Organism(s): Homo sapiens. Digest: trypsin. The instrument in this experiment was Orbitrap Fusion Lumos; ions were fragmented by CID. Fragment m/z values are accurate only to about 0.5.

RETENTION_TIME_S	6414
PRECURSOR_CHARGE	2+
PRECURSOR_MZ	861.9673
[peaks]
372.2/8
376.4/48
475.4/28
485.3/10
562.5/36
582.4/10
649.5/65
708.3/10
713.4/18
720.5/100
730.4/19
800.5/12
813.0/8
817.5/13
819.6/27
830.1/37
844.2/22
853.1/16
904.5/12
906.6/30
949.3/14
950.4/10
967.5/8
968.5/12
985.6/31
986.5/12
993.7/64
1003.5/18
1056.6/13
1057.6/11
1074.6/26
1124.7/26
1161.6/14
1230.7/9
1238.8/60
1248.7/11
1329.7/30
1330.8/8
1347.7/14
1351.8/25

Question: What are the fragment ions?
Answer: 376.4 [y1 +K[TMT6plex]]; 475.4 [y2 +V]; 562.5 [y3 +S]; 649.5 [y4 +S]; 720.5 [y5 +A]; 819.6 [y6 +V]; 906.6 [y7 +S]; 993.7 [y8 +S]; 1124.7 [y9 +M]; 1238.8 [y10 +N]; 1351.8 [y11 +I]; 372.2 [b4]; 485.3 [b5 +I]; 730.4 [b7 +NM]; 817.5 [b8 +S]; 904.5 [b9 +S]; 1003.5 [b10 +V]; 1074.6 [b11 +A]; 1161.6 [b12 +S]; 1248.7 [b13 +S]; 1347.7 [b14 +V]; 582.4 [b6-NH3]; 713.4 [b7-NH3]; 800.5 [b8-NH3]; 985.6 [b10-H2O]; 1056.6 [b11-H2O]; 1230.7 [b13-H2O]; 1329.7 [b14-H2O]; 853.1 [precursor-H2O++]

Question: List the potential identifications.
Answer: SGNIINMSSVASSVK[TMT6plex] - almost certain, 99%

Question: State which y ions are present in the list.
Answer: y1, y2, y3, y4, y5, y6, y7, y8, y9, y10 and y11.

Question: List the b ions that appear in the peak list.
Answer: b4, b5, b7, b8, b9, b10, b11, b12, b13 and b14.